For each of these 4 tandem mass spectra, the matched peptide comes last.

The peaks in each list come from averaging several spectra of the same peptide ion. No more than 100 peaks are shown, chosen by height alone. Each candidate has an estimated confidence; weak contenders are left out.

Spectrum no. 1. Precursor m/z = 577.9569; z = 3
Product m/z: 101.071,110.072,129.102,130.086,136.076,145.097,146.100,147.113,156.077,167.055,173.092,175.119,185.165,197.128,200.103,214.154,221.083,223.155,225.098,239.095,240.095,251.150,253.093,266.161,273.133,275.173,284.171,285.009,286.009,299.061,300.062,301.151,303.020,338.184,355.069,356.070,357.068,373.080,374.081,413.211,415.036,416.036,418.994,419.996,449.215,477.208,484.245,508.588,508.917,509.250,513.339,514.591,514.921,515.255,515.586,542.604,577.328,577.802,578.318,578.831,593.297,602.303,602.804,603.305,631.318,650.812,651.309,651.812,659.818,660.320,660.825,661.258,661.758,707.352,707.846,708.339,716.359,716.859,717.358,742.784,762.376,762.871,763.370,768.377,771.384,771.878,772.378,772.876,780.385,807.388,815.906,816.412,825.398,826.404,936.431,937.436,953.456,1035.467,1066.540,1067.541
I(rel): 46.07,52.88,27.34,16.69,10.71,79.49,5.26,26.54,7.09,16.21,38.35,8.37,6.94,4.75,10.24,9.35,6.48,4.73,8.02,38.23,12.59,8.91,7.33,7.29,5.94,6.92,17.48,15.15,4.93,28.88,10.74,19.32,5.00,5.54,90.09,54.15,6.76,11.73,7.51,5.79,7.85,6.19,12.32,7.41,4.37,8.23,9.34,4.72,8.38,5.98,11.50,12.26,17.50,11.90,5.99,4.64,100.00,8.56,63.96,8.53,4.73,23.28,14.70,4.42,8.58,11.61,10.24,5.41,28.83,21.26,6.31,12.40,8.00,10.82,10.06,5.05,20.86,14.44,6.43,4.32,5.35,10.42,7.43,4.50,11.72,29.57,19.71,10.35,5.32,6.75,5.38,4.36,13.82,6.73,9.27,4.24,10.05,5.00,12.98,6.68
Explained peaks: y(1) +K at 147.11, y(2) +H at 284.17, y(3) +E at 413.21, y(5) +FA at 631.32, y(6) +H at 768.38, y(7) +G at 825.40, y(8) +Q at 953.46, y(9) +L at 1066.54, y(10)²⁺ +H at 602.30, y(11)²⁺ +N[Deamidated] at 659.82, y(12)²⁺ +I at 716.36, y(13)²⁺ +Q at 780.39, y(14)²⁺ +A at 815.91, b(2) +TA at 173.09, b(3) +Q at 301.15, y(1)-H2O at 129.10, y(1)-NH3 at 130.09, y(2)-H2O at 266.16, y(7)-H2O at 807.39, y(8)-NH3 at 936.43, y(10)-H2O²⁺ at 593.30, y(11)-H2O²⁺ at 650.81, y(12)-H2O²⁺ at 707.35, y(13)-H2O²⁺ at 771.38, y(13)-NH3²⁺ at 771.88, b(7)-NH3 at 762.38, a(2) at 145.10, internal AQ at 200.10, internal HL-CO at 223.16, internal N[Deamidated]H-CO at 225.10, internal HL at 251.15, internal N[Deamidated]H at 253.09, imm(Q) at 101.07, imm(H) at 110.07, a(2) 13C at 146.10, y(10)²⁺ 13C at 602.80, y(10)²⁺ 13C2 at 603.31, y(11)-H2O²⁺ 13C at 651.31, y(11)-H2O²⁺ 13C2 at 651.81, y(11)²⁺ 13C at 660.32, y(11)²⁺ 13C2 at 660.83, y(12)-H2O²⁺ 13C at 707.85, y(12)-H2O²⁺ 13C2 at 708.34, y(12)²⁺ 13C at 716.86, y(12)²⁺ 13C2 at 717.36, y(13)-NH3²⁺ 13C at 772.38, y(13)-NH3²⁺ 13C2 at 772.88, y(14)²⁺ 13C at 816.41, y(7) 13C at 826.40, y(8)-NH3 13C at 937.44, y(9) 13C at 1067.54
Call: TAQIN[Deamidated]HLQGHFAEHK (99%)
Mods: deamidation on N5 | Molecular formula: C76H114N24O23 | Monoisotopic mass: 1730.8489 Da | Share of listed intensity explained: 50% | Order not shown by the fragments: F11-A12

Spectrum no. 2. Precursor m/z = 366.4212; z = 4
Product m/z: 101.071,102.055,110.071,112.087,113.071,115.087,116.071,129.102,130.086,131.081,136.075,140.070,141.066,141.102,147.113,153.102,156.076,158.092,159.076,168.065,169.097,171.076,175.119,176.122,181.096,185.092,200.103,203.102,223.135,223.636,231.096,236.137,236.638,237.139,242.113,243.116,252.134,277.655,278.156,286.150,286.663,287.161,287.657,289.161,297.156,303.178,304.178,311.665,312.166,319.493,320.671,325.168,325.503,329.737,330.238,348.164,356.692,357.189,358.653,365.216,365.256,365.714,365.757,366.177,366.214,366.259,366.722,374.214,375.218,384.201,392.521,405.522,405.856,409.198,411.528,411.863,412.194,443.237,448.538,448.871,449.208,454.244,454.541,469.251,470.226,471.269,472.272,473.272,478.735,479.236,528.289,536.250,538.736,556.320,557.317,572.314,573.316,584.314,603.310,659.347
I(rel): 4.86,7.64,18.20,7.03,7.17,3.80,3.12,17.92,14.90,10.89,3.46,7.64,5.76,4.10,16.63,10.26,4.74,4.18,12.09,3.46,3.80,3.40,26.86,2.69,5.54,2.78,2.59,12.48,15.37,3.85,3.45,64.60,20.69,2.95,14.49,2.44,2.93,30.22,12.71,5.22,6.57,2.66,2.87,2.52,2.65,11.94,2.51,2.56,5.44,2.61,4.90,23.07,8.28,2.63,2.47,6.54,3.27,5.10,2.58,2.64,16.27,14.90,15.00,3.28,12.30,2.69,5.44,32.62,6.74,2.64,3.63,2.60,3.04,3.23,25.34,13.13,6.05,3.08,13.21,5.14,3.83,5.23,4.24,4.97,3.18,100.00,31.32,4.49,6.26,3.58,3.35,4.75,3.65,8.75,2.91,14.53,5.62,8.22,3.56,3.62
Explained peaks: y(1) +R at 175.12, y(3)²⁺ +NR at 223.14, y(4)²⁺ +E at 287.66, y(7)³⁺ +NRE at 325.17, y(9)³⁺ +SD at 392.52, y(10)³⁺ +G at 411.53, y(11)³⁺ +E at 454.54, b(2) +TE at 231.10, y(1)-NH3 at 158.09, y(7)-NH3²⁺ at 478.74, y(8)-NH3²⁺ at 536.25, a(2) at 203.10, imm(E) at 102.06, imm(R-NH3) at 112.09, y(1) 13C at 176.12, y(3)²⁺ 13C at 223.64, y(7)³⁺ 13C at 325.50, y(10)³⁺ 13C at 411.86, y(10)³⁺ 13C2 at 412.19, y(7)-NH3²⁺ 13C at 479.24
Call: TEGSDNREENRR (99%)
Mods: none | Molecular formula: C54H91N23O25 | Monoisotopic mass: 1461.6556 Da | Share of listed intensity explained: 20% | Order not shown by the fragments: S4-D5, N6-E8, N10-R11

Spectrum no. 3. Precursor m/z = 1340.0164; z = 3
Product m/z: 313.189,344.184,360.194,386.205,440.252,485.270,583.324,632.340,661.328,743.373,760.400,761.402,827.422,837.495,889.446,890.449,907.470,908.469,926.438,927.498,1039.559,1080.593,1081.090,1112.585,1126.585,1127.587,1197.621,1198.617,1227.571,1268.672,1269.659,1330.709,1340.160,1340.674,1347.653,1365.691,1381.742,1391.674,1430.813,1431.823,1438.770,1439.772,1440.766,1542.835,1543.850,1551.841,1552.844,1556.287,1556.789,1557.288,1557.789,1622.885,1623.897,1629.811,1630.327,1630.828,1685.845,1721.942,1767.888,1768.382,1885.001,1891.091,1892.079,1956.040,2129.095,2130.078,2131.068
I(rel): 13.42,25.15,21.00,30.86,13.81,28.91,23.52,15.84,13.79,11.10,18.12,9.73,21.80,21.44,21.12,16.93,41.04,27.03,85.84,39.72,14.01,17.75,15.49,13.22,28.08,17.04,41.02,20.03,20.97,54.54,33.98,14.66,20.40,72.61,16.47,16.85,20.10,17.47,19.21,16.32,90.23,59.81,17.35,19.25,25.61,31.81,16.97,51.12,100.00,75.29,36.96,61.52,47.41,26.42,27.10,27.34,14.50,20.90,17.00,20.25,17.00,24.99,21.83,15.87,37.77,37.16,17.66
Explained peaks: y(7) at 837.50, y(9) +SD at 1039.56, y(10) +S at 1126.59, y(11) +A at 1197.62, y(12) +A at 1268.67, y(13) +I at 1381.74, y(14) +G at 1438.77, y(15) +I at 1551.84, y(16) +A at 1622.89, y(17) +V at 1721.94, y(18) +Y at 1885.00, y(19) +A at 1956.04, y(30)²⁺ at 1556.29, y(31)²⁺ +F at 1629.81, b(4) at 386.21, b(5) +V at 485.27, b(6) +F at 632.34, b(7) +Q at 760.40, b(8) +F at 907.47, b(7)-NH3 at 743.37, b(8)-H2O at 889.45, internal GIAA at 313.19, b(7) 13C at 761.40, b(8)-H2O 13C at 890.45, b(8) 13C at 908.47, y(10) 13C at 1127.59, y(11) 13C at 1198.62, y(12) 13C at 1269.66, y(14) 13C at 1439.77, y(14) 13C2 at 1440.77, y(15) 13C at 1552.84, y(30)²⁺ 13C at 1556.79, y(30)²⁺ 13C2 at 1557.29, y(30)²⁺ 13C3 at 1557.79, y(16) 13C at 1623.90, y(31)²⁺ 13C at 1630.33, y(31)²⁺ 13C2 at 1630.83
Call: TGVQVFQFPEGVTWGDSQVAYVAIGIAASSDEHLGLLR (90%)
Mods: none | Molecular formula: C182H277N47O56 | Monoisotopic mass: 4017.0272 Da | Share of listed intensity explained: 62% | Order not shown by the fragments: T1-Q4, P9-V19, S30-D31, E32-R38

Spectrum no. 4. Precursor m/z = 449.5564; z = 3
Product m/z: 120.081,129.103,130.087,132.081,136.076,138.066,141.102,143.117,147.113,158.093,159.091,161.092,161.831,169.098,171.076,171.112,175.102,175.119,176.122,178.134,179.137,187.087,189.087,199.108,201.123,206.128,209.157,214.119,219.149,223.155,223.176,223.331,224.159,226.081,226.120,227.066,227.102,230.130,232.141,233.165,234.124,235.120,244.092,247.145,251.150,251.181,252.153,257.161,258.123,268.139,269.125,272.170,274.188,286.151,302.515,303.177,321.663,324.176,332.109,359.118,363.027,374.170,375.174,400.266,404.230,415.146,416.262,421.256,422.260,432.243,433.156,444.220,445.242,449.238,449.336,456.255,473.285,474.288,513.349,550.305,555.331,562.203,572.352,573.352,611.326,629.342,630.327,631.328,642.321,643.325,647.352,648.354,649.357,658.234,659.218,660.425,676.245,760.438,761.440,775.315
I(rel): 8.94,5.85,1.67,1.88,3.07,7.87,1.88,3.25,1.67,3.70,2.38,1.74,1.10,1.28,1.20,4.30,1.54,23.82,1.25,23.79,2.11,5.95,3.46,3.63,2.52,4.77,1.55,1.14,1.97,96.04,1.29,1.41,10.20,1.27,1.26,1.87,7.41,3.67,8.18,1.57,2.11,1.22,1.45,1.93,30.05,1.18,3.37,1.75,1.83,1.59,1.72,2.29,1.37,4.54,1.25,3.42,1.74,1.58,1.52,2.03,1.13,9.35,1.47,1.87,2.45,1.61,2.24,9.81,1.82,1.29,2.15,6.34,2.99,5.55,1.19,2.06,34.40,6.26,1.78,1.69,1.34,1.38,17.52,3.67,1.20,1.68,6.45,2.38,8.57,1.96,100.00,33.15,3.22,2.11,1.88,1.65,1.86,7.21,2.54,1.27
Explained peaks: y(1) +R at 175.12, y(2) +Q at 303.18, y(3) +L at 416.26, y(4) +G at 473.29, y(5) +V at 572.35, b(2) +TS at 189.09, b(4) +ED at 433.16, b(5) +E at 562.20, b(6) +N at 676.25, b(7) +V at 775.32, y(1)-NH3 at 158.09, y(2)-NH3 at 286.15, y(4)-NH3 at 456.26, y(5)-NH3 at 555.33, b(2)-H2O at 171.08, b(4)-H2O at 415.15, b(6)-H2O at 658.23, b(6)-NH3 at 659.22, a(2) at 161.09, internal SED at 332.11, internal DEN at 359.12, y(1) 13C at 176.12, y(4) 13C at 474.29, y(5) 13C at 573.35
Call: TSEDENVVGLQR (99%)
Mods: none | Molecular formula: C54H91N17O23 | Monoisotopic mass: 1345.6474 Da | Share of listed intensity explained: 20% | Order not shown by the fragments: T1-S2, E3-D4

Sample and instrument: In terms of species, the sample is from Escherichia coli. The fragments were produced by HCD.